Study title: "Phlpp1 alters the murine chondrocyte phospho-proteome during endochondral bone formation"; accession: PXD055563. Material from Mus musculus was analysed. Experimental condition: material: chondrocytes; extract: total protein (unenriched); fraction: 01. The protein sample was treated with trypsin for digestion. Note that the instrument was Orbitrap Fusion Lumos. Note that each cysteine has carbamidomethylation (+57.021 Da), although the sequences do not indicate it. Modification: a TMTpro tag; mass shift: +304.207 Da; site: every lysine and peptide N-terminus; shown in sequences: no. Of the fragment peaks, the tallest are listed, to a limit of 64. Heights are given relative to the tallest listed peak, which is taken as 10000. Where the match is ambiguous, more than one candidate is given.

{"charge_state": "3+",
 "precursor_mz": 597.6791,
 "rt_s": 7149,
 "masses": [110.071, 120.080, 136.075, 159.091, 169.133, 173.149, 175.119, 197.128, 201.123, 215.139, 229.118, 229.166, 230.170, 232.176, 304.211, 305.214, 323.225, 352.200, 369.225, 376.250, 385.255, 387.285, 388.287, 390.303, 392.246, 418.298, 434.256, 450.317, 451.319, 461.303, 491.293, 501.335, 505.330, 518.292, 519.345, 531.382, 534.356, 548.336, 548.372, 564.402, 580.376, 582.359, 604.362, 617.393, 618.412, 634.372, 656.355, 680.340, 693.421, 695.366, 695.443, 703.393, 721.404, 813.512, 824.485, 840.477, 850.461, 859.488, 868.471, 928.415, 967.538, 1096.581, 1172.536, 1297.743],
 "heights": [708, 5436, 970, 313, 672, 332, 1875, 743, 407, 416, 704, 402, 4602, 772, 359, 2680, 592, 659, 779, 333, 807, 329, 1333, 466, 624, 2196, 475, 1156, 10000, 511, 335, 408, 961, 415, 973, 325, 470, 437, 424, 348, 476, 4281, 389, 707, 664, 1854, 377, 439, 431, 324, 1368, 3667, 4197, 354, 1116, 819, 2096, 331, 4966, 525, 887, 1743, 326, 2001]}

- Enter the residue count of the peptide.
  10 residues.

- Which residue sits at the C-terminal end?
  Lysine, symbol K.

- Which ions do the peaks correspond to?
  451.319	y1
120.080	Imm-F
868.471	b5
582.359	y2
721.404	b4
703.393	b4-H2O
305.214	intact tag
850.461	b5-H2O
634.372	b3
1096.581	b7
695.443	y3
824.485	y4
505.330	b2
967.538	b6
840.477	a5
229.118	int(VE)
392.246	b1
201.123	int(VE-CO)

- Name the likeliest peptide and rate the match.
  SLESFVELMK (99%)

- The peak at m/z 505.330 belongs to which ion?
  The signal at m/z 505.330 is annotated b2: the first 2 residues (SL), charge 1+.

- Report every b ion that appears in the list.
  b1, b2, b3, b4, b5, b6 and b7.

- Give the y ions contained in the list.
  y1, y2, y3 and y4.